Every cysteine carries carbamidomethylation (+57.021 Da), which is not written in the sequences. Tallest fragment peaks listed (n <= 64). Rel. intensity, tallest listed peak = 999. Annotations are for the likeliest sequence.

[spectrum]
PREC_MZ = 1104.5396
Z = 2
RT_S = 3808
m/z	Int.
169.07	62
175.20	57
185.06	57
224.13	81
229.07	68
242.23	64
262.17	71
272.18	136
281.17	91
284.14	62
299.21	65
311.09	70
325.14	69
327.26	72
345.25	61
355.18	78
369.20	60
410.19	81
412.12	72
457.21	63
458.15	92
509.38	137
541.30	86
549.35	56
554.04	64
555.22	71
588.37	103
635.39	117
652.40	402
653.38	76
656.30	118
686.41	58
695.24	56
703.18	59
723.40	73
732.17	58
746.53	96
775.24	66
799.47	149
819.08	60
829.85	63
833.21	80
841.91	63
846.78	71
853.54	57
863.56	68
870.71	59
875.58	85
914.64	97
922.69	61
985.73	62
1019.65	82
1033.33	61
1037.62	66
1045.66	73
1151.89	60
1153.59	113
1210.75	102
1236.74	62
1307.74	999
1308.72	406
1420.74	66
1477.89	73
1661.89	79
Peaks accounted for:
175.20  y1 +R
272.18  y2 +P
458.15  y4 +SV
555.22  y5 +P
652.40  y6 +P
799.47  y7 +F
1153.59  y10 +PWA
1210.75  y11 +G
1307.74  y12 +P
1420.74  y13 +L
1477.89  y14 +G
1661.89  y16 +PS
635.39  y6-NH3
853.54  y8-NH3
653.38  y6 13C
1308.72  y12 13C
Possible identities:
  GSSEEGPSGLPGPWAFPPSVPR | 99%
Modifications: none
Chemical formula: C100H146N26O31
Precursor mass error: -0.0 ppm
Matched intensity: 46%
Bond coverage: 12 of 21
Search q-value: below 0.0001
Protein match: Phosphatidylinositol 4,5-bisphosphate 5-phosphatase A (Inpp5j, P59644)
Order not fixed by the main ion series: G1-G6, P7-S8, P13-A15, S19-V20

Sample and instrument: Sample species: Mus musculus. The protease here was trypsin. Fragment tolerance: 0.5 m/z.